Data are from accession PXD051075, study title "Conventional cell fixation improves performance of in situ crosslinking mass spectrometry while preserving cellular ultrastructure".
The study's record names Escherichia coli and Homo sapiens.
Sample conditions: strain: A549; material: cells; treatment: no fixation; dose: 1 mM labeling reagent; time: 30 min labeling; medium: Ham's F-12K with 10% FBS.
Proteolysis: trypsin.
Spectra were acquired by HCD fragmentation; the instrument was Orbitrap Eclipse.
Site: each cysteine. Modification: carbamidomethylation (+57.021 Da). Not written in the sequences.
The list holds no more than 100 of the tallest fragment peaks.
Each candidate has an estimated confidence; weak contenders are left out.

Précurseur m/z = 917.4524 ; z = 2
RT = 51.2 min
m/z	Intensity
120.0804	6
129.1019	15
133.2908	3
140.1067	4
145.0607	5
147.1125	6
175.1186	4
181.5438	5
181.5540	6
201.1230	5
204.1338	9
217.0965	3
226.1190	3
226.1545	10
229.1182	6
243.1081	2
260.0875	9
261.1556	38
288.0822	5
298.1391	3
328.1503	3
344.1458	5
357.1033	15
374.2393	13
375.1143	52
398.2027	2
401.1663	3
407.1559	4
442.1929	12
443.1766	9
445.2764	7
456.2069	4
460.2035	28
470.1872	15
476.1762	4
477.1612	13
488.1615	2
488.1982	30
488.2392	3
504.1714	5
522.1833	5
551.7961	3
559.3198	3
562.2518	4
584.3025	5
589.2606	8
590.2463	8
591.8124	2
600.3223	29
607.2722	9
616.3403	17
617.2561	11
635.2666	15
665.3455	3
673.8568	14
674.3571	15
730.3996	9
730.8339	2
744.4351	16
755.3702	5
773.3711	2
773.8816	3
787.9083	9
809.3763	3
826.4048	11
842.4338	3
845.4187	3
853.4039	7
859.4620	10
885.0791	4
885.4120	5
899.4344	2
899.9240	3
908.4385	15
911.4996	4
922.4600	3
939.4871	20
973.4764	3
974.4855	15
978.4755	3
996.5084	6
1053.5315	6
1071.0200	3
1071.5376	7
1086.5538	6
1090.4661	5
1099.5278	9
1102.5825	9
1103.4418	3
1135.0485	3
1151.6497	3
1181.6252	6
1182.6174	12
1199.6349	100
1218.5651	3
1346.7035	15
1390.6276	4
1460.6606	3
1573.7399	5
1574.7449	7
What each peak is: 120.0804 imm. F; 129.1019 y1-H2O; 145.0607 b2; 147.1125 y1; 201.1230 internal-DL-CO; 204.1338 y2; 226.1545 internal-PK; 229.1182 internal-DL; 243.1081 internal-GNA; 260.0875 b3; 261.1556 y3; 288.0822 internal-GDD; 344.1458 internal-DDL; 357.1033 b4-H2O; 374.2393 y4; 375.1143 b4; 401.1663 internal-GDDL; 445.2764 y5; 456.2069 internal-PKDD; 460.2035 a5; 470.1872 b5-H2O; 488.1982 b5; 551.7961 y11 2+; 559.3198 y6; 584.3025 internal-PKDDK; 591.8124 y12-NH3 2+; 600.3223 y12 2+; 607.2722 a6; 616.3403 y7; 617.2561 b6-H2O; 635.2666 b6; 665.3455 y13-NH3 2+; 673.8568 y13 2+; 674.3571 y13 2+ isotope; 730.3996 y14 2+; 730.8339 b14 2+; 744.4351 y8; 787.9083 y15 2+; 842.4338 y9-NH3; 845.4187 y16 2+; 859.4620 y9; 908.4385 precursor-H2O 2+; 974.4855 y10; 1090.4661 b10; 1102.5825 y11; 1181.6252 y12-H2O; 1182.6174 y12-NH3; 1199.6349 y12; 1218.5651 b11; 1346.7035 y13; 1460.6606 b14; 1573.7399 b15; 1574.7449 b15 isotope
Possible sequences:
1. SGDDLFPKDDKGNAIGGK (99%)
Modifications: none | Elemental formula: C78H124N22O29 | Monoisotopic mass: 1832.8905 Da | Precursor mass error: -0.1 ppm | Matched intensity: 74% | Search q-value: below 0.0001 | Protein: Aldo-keto reductase family 1 member B10 (AKR1B10, O60218) | Protein's organism: Homo sapiens